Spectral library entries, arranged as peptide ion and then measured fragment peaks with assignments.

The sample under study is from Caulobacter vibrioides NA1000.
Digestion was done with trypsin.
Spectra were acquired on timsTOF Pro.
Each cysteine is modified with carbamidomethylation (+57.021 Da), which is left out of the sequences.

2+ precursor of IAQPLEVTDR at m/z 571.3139
[290.144]=1 [y2];[294.178]=2;[313.186]=7 [b3]
[340.185]=1 [int PLE];[391.193]=6 [y3];[451.222]=2
[470.247]=17 [y8-H2O²⁺];[490.262]=14 [y4];[601.293]=2 [y5-H2O]
[619.303]=15 [y5];[655.330]=1 [int PLEVTD];[714.369]=2
[732.386]=11 [y6];[732.394]=2;[765.377]=1
[811.417]=2;[829.441]=100 [y7];[939.489]=25 [y8-H2O]
[940.473]=5 [y8-NH3];[957.497]=7 [y8];[993.500]=2
[1011.510]=2 [y9-NH3];[1028.536]=6 [y9];[1141.630]=4
Confidence: 0.99